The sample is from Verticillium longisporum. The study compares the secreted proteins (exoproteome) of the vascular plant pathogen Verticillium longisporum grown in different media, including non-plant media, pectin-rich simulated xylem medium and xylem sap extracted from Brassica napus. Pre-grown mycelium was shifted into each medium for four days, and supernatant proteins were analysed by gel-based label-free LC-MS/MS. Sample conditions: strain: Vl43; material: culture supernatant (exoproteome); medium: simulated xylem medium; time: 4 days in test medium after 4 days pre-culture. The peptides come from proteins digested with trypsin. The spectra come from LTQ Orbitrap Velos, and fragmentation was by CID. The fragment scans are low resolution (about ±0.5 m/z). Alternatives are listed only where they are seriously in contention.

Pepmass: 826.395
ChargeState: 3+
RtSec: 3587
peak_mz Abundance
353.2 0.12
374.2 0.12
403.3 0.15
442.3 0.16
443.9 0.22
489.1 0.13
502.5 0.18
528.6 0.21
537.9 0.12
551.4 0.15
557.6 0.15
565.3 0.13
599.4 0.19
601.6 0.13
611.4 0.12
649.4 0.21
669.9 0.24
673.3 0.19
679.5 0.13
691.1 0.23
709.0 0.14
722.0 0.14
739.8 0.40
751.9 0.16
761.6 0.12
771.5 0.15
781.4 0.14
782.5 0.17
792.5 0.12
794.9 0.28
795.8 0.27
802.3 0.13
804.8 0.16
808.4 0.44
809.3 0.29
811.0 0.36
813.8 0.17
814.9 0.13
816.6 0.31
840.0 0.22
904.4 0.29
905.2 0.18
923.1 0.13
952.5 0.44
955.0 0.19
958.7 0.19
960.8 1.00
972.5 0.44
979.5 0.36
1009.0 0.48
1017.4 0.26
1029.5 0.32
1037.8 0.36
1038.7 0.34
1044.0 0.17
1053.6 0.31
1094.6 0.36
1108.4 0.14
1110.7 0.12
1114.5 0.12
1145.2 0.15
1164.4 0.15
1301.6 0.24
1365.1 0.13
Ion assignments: 403.3 y3, 840.0 y15^2, 904.4 y16^2, 960.8 y17^2, 443.9 b5, 1145.2 b11, 1037.8 b20^2, 1094.6 b21^2, 979.5 b19-H2O^2, 1017.4 b10 or y18^2
Best candidate: DDAAAILEAFQQC[Carbamidomethyl]NNGGTVVLDR - confident, 99%
PTMs: carbamidomethylation on C13
Explained intensity: 23%
Protein: galacturonan 1,4-alpha-galacturonidase (BN1708_007441, A0A0G4MTP7)
Location: 68-90
Neutral mass: 2476.163 Da